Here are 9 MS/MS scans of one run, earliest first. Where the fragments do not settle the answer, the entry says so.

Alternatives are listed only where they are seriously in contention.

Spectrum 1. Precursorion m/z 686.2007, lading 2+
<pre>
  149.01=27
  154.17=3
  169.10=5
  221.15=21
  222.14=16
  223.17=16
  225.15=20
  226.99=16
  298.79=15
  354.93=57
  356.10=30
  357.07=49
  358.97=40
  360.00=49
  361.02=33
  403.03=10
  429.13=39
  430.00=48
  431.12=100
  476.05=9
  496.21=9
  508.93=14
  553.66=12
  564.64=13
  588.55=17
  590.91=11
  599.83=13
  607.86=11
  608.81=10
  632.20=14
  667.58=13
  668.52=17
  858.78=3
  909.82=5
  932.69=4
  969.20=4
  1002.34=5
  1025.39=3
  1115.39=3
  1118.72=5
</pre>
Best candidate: no confident match

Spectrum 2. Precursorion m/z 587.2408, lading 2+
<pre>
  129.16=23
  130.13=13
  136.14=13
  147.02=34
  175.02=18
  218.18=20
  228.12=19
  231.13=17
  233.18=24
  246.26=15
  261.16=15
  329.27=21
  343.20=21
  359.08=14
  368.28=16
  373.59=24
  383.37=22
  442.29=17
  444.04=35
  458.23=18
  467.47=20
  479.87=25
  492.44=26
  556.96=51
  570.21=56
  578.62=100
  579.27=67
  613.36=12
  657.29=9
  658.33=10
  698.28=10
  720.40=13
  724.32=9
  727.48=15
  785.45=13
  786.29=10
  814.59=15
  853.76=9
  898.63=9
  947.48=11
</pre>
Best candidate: no reliable match

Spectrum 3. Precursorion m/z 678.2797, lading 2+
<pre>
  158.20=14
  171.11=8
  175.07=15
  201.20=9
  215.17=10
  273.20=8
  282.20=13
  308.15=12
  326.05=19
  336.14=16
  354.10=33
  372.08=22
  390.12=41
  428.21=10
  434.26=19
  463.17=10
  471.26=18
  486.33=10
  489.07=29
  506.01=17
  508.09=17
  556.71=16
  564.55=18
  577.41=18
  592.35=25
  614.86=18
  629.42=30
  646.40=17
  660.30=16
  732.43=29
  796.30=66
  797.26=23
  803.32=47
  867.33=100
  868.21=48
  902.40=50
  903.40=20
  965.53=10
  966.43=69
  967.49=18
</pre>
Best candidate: unknown

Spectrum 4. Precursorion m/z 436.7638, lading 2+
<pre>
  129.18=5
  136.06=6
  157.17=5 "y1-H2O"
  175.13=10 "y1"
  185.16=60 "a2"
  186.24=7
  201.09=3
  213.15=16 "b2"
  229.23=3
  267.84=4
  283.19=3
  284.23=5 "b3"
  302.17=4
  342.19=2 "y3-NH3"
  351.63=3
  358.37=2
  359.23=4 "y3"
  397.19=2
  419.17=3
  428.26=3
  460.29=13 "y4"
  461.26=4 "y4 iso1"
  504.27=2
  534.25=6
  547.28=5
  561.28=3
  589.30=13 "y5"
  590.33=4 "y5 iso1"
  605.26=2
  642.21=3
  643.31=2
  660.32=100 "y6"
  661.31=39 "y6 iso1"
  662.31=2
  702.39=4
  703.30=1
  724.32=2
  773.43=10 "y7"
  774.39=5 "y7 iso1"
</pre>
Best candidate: VIAETLAR (confidence 0.95)

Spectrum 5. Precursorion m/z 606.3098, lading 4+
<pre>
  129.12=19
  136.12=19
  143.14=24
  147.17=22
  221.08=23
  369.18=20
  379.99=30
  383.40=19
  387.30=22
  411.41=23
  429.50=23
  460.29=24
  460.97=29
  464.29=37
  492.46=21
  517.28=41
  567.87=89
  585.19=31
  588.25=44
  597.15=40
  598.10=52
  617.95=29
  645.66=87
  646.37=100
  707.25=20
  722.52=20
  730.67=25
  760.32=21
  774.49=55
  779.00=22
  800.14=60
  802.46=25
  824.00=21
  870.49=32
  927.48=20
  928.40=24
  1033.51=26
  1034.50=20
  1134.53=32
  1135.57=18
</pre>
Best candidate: no confident match

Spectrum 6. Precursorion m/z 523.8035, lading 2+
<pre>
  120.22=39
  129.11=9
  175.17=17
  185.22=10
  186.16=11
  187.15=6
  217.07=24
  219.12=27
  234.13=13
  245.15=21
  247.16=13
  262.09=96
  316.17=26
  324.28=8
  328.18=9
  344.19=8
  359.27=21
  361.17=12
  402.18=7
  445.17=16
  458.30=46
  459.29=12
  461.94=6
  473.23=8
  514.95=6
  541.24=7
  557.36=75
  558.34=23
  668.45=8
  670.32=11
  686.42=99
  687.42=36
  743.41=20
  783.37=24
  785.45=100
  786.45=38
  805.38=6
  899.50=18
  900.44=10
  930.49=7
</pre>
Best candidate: no reliable match

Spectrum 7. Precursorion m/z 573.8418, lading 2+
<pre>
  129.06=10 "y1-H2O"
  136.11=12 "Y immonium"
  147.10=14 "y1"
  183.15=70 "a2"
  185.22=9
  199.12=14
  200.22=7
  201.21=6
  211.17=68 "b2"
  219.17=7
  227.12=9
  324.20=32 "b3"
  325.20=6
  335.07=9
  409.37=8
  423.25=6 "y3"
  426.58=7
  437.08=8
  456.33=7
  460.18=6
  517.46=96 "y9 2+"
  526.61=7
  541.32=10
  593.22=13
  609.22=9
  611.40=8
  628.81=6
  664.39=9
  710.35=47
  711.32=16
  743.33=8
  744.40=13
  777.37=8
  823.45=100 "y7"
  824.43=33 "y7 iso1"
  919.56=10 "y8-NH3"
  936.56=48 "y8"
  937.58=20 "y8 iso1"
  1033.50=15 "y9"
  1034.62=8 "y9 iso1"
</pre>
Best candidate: LPLTAEVYLK (confidence 0.30); alternatively LLPTAEVYLK (confidence 0.10); alternatively none of these (confidence 0.60)
These differ by one swap of neighbours.

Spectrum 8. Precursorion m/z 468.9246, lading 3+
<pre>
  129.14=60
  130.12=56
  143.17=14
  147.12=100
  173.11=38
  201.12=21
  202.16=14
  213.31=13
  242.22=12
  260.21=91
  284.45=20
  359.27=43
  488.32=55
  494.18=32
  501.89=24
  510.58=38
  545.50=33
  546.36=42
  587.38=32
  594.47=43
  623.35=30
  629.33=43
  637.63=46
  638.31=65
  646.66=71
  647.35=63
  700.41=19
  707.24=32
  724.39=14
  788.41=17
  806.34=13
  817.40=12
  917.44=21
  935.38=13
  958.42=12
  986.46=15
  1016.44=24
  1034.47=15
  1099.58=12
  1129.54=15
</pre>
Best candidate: none found

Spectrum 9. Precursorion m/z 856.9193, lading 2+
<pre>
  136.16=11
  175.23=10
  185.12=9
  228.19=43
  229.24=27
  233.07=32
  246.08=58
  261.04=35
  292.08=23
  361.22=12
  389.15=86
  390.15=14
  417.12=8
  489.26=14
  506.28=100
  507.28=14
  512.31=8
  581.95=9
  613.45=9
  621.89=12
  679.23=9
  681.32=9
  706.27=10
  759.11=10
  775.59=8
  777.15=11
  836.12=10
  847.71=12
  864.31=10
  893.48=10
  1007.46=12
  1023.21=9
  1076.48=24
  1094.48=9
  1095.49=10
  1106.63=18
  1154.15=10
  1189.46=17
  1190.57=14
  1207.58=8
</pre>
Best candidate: no confident match

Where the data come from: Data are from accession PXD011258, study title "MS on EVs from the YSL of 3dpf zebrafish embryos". Sample organism: Danio rerio. Conditions of this sample: material: extracellular vesicles. Digested with trypsin. For these measurements the instrument was LTQ Orbitrap and fragmentation was done by HCD. Fragment masses are of low resolution, good to about 0.5 m/z.